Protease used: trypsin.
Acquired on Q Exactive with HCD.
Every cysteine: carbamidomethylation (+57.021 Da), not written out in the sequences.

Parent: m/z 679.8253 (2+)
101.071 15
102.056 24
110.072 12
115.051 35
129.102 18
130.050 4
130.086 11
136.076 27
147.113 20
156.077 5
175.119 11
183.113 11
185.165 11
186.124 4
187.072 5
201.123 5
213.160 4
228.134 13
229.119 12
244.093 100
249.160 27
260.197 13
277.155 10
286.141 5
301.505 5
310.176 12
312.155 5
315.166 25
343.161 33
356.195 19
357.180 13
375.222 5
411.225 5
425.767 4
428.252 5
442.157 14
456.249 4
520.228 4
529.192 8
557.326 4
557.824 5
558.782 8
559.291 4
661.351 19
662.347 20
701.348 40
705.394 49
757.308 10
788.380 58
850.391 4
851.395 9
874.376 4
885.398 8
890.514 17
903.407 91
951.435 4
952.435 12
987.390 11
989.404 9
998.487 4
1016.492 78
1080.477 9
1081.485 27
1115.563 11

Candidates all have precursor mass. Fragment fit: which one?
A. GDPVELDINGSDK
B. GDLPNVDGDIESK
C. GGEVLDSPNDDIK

The answer is C, GGEVLDSPNDDIK.

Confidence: 99%
Matched peaks: immonium E 102.06, b2 115.05, y1-18 129.10, y1-17 130.09, y1 147.11, internal VL-28 185.17, internal GE 187.07, internal EV-28 201.12, internal VL 213.16, internal EV 229.12, b3 244.09, y2 260.20, internal GEV 286.14, a4 315.17, b4 343.16, y3 375.22, a5 428.25, internal PNDD 442.16, b5 456.25, y6 701.35, y7 788.38, b9-18 851.40, y8-18 885.40, y8 903.41, y9-18 998.49, y9 1016.49, y10 1115.56